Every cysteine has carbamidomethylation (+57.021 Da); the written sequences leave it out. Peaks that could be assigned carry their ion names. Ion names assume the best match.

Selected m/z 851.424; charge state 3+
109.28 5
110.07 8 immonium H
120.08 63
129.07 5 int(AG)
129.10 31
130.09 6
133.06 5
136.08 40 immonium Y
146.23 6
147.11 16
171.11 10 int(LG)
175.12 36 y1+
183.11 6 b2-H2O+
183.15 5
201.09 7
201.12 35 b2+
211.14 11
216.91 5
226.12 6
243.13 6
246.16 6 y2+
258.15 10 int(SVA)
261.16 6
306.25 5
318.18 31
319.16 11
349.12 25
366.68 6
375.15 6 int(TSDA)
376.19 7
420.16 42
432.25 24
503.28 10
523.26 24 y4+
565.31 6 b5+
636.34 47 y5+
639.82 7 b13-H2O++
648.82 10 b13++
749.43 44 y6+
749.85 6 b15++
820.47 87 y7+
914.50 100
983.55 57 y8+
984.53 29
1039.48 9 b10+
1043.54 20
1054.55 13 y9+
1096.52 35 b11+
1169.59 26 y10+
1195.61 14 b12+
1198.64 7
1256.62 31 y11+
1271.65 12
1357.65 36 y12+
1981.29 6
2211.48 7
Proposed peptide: ISNHLGCSVAGVTSDAYALINYAR (99%)
Chemical formula: C110H174N32O36S
Calculated mass: 2551.2489 Da
Share of listed intensity explained: 54%
Protein: Proteasome subunit alpha type (Tb07.26A24.1040, Q57X58)
Species: Trypanosoma brucei

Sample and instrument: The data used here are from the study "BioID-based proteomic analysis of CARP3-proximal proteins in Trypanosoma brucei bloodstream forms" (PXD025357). The analysed material came from Trypanosoma brucei. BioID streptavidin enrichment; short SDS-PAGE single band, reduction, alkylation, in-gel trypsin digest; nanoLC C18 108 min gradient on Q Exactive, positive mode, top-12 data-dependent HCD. Recorded for this sample: material: cells; time: bloodstream form. Proteolysis: trypsin. Acquisition was done on Q Exactive. Note that fragments of known charge are reported as if singly charged.